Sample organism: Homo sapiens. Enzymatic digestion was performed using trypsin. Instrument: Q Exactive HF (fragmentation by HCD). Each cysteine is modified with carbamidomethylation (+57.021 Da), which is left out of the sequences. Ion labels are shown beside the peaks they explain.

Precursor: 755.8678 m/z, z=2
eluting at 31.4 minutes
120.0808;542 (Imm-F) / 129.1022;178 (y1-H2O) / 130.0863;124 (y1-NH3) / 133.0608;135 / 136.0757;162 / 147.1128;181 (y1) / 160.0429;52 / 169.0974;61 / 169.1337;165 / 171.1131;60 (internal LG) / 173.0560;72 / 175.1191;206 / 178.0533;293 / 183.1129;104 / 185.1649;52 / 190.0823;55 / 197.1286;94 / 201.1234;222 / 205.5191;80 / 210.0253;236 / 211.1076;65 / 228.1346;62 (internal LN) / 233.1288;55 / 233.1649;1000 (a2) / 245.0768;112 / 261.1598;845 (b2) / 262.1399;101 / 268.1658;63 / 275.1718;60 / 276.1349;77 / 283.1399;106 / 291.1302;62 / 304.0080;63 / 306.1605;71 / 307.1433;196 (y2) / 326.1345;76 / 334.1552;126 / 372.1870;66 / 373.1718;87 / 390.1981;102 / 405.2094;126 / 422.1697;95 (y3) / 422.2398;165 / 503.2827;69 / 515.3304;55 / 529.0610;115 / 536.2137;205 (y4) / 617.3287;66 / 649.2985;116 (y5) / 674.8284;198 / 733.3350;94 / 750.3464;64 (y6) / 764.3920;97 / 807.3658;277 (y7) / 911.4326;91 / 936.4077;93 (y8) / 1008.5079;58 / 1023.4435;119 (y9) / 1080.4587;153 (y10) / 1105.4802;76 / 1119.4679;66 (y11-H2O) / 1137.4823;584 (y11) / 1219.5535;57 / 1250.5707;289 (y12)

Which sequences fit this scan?
IFLGGSEGTLNDCK
Posterior probability: 99%

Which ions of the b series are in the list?
b2.